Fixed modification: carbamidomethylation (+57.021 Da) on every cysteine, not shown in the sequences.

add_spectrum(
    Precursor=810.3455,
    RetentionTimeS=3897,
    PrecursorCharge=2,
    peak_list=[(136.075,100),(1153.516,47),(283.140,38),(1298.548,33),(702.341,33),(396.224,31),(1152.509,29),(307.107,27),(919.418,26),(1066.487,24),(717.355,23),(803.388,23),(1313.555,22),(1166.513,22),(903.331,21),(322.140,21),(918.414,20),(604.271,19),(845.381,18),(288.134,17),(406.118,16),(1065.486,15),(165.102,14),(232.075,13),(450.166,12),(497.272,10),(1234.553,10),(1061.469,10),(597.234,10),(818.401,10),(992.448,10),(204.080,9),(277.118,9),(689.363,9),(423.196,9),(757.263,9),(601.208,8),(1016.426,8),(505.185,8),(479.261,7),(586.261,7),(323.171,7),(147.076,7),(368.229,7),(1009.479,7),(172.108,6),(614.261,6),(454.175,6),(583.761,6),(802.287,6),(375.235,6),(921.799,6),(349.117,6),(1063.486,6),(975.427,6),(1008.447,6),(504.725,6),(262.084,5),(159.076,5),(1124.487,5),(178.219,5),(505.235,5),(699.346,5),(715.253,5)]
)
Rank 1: SAYPGQITSNM(+15.99)FCAG (confident, 99%)
Modifications: oxidation on M11
Molecular formula: C68H102N18O24S2
Calculated monoisotopic mass: 1618.6756 Da
Mass error: +0.5 ppm
Matched intensity: 47%
Bond coverage: 10 of 14
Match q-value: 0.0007
Organism: Bos taurus
Peptide ends: one end was not made by the enzyme
Residues the ladder does not order: S1-A2, P4-Q6, A14-G15
Peaks accounted for:
147.076 y2
307.107 y3
454.175 y4
601.208 y5
715.253 y6
802.287 y7
903.331 y8
1298.548 y12
159.076 b2
322.140 b3
604.271 b6
717.355 b7
818.401 b8
1166.513 b11
1234.553 y12-64
586.261 b6-18
699.346 b7-18
689.363 a7
283.140 internal PGQ
349.117 internal SNM(+15.99)
396.224 internal PGQI
450.166 internal TSNM(+15.99)
497.272 internal PGQIT
136.075 immonium Y

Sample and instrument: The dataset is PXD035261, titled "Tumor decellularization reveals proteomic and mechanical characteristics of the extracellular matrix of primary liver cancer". The sample originates from Homo sapiens. The study characterizes the extracellular matrix of primary liver cancers (hepatocellular carcinoma and cholangiocarcinoma) by decellularizing tumor and adjacent liver tissue and profiling the matrix proteome, alongside mechanical testing. Tumor and adjacent non-tumor matrix scaffolds from patients were analyzed by label-free proteomics, some with repeat injections. Digestion was done with trypsin. Measured on Orbitrap Fusion Lumos (HCD).